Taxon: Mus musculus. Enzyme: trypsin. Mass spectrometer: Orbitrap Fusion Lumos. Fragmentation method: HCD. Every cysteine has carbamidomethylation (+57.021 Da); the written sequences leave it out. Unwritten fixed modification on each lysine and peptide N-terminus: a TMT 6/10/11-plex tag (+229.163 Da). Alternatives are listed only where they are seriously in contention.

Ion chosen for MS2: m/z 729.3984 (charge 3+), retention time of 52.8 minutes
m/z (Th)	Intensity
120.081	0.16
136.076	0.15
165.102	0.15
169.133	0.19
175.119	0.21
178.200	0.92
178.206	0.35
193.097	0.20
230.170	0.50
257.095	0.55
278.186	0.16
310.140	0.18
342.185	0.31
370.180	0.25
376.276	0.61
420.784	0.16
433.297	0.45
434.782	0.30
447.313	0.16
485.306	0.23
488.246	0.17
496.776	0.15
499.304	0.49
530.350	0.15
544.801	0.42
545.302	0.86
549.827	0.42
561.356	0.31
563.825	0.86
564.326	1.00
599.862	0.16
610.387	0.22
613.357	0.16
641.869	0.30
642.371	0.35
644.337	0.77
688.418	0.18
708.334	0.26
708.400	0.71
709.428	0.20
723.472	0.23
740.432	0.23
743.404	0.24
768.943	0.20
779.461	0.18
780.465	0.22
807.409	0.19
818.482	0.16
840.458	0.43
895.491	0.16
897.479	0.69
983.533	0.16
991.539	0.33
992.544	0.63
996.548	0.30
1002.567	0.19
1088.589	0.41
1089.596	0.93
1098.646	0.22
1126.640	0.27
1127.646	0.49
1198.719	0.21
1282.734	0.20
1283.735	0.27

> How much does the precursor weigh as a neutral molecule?
Multiplying (m/z − 1.00728) by 3 gives a neutral mass of 2185.173 Da.

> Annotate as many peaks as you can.
mz,ion
564.326,b7++ M+1
563.825,b7++
644.337,y6-CH4SO
897.479,y9-CH4SO
230.170,intact tag
499.304,b6++
840.458,y8-CH4SO
642.371,b9++ M+1
996.548,y10-CH4SO
434.782,b5++
641.869,b9++
1283.735,b9 M+1
1126.640,b7
708.334,y6
743.404,y7-CH4SO
723.472,b4-NH3
1098.646,a7
610.387,b3-NH3
175.119,y1
1282.734,b9
807.409,y7
488.246,y4-CH4SO
613.357,b8++

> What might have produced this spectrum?
RQLLQEEVGPVGVETM(+15.99)R
Estimated probability: 0.99
Could also be: none found

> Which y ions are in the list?
y1, y6 and y7.

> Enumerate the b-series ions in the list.
b5, b6, b7, b8 and b9.

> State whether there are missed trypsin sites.
Total missed: 1 (after R1).